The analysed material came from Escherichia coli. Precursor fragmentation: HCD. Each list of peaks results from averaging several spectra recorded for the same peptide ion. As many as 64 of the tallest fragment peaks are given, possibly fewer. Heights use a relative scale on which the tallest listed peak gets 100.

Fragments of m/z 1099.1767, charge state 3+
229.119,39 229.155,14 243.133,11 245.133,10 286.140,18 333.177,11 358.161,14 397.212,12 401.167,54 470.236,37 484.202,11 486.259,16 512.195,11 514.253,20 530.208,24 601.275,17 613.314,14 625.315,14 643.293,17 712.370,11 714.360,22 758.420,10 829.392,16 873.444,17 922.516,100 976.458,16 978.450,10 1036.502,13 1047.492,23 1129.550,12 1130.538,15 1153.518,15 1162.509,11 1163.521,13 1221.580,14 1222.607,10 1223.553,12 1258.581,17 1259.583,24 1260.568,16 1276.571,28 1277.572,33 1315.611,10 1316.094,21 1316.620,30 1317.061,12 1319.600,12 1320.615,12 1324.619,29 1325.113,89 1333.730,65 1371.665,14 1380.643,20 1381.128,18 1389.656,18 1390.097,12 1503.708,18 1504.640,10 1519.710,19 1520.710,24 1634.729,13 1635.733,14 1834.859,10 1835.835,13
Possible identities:
1) ATTHNIADCIECGACAWVCPSNIPLVQYFR (confidence 60%)
Assigned peaks: y3++ 243.133, y4 613.314, y5 712.370, y7 922.516, y24-H2O++ 1320.615, y11 1333.730